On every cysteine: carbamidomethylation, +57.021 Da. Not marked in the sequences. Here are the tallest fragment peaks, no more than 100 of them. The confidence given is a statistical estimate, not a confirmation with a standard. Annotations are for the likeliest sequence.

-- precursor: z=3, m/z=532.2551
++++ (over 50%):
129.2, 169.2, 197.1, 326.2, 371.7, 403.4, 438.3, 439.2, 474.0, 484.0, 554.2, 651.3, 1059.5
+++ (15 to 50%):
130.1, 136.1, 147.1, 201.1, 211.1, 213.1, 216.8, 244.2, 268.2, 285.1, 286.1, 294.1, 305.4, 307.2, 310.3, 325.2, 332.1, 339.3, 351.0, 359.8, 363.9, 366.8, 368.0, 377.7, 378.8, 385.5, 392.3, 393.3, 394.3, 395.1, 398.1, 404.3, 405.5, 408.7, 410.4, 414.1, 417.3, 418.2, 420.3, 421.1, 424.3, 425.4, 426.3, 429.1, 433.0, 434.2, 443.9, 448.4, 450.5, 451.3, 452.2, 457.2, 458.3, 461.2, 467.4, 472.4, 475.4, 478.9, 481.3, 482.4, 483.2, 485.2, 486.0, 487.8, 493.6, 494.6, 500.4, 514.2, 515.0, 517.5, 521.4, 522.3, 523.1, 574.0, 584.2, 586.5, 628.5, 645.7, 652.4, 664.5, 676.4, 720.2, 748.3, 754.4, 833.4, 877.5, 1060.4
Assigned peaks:
438.3 b4
129.2 y1-H2O
651.3 y5
554.2 y4
664.5 b6
147.1 y1
268.2 b5²⁺
652.4 y5 isotope
420.3 b4-H2O
472.4 b9-H3PO4²⁺
307.2 b3-H2O
521.4 b9²⁺
325.2 b3
Hits:
1. KPVLPELS(ph)PCCSK (secure)
Chemical formula: C65H112N17O23PS2 | Monoisotopic mass: 1593.7296 Da | Precursor mass error: +8.7 ppm | Intensity explained: 16% | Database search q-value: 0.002 | Protein match: Vacuolar cation-chloride cotransporter 1 (VHC1, P38329) | Protein positions: 1021-1033 | Precursor neutral mass: 1593.743 Da | Residues whose order the peaks leave open: K1-V3, L7-S8, C10-S12

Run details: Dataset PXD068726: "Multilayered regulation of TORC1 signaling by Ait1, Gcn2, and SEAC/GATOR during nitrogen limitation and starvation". The sample was obtained from Saccharomyces cerevisiae. The study examines how the TORC1 regulators Ait1, Gcn2 and SEAC/GATOR tune TORC1 signalling in budding yeast as cells shift from glutamine to proline medium and then to complete nitrogen starvation. Phosphoproteomics, with total protein measured from the enrichment flow-through, is compared across mutant strains and nitrogen conditions. The protease used was trypsin. These spectra were measured on Orbitrap Fusion Lumos. Fragment tolerance: 0.5 m/z.